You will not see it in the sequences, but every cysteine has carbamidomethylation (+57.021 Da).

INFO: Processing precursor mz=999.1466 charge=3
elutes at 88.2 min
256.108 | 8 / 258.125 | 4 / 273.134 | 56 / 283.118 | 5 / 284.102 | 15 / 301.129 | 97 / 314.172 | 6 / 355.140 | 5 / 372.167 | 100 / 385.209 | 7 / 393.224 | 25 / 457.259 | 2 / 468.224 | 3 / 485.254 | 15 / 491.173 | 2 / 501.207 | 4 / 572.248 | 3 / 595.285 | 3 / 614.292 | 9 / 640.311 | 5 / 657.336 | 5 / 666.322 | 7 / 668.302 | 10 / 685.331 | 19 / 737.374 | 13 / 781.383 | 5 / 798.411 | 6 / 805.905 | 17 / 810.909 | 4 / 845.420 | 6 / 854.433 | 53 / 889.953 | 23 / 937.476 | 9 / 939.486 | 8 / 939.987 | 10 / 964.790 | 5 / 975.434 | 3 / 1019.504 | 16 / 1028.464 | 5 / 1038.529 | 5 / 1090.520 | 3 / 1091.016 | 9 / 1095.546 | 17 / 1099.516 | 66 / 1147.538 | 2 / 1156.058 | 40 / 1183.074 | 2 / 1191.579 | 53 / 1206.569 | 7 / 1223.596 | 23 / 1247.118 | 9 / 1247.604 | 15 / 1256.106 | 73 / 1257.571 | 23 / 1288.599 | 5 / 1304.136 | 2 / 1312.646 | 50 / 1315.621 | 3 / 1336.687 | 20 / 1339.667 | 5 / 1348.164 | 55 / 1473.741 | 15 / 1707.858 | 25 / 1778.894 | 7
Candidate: NWAIEAICCVAPHHIQGTGTIASDFAR [secure]
Mods: only the fixed ones; Calculated mass: 2994.4229 Da; Source protein: Outer membrane beta-barrel protein (F7D13_09410, A0ABX6EHJ4); Residues: 385-411; Order not fixed by the main ion series: N1-W2, G19-I21, S23-D24, F25-R27
Peaks accounted for:
internal-WA: 258.125
a2: 273.134
b2-H2O: 283.118
b2-NH3: 284.102
b2: 301.129
internal-AIE: 314.172
b3-NH3: 355.140
b3: 372.167
internal-AIEA: 385.209
y3: 393.224
a4: 457.259
b4-NH3: 468.224
b4: 485.254
internal-CCVA: 491.173
y5: 595.285
b5: 614.292
a6: 657.336
y6: 666.322
b6-NH3: 668.302
b6: 685.331
y14++: 737.374
b7-NH3: 781.383
b7: 798.411
y15++: 805.905
y16-H2O++: 845.420
y16++: 854.433
y17++: 889.953
y9: 937.476
y18++: 939.486
y18++ iso1: 939.987
y19++: 1019.504
y10: 1038.529
y20-H2O++: 1090.520
y11: 1095.546
y20++: 1099.516
y21-NH3++: 1147.538
y21++: 1156.058
y22-NH3++: 1183.074
y22++: 1191.579
y12-NH3: 1206.569
y12: 1223.596
y23++: 1256.106
y24-NH3++: 1304.136
y24++: 1312.646
y13: 1336.687
y25++: 1348.164
y14: 1473.741
y16: 1707.858
y17: 1778.894

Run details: Sample organism: Methylocystis hydrogenophila. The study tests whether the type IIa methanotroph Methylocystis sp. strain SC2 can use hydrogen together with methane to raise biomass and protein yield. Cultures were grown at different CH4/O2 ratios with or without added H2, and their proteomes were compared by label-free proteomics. The sample: strain: SC2; material: cells. Protein cleavage by trypsin. Tandem mass spectra were obtained on Q Exactive.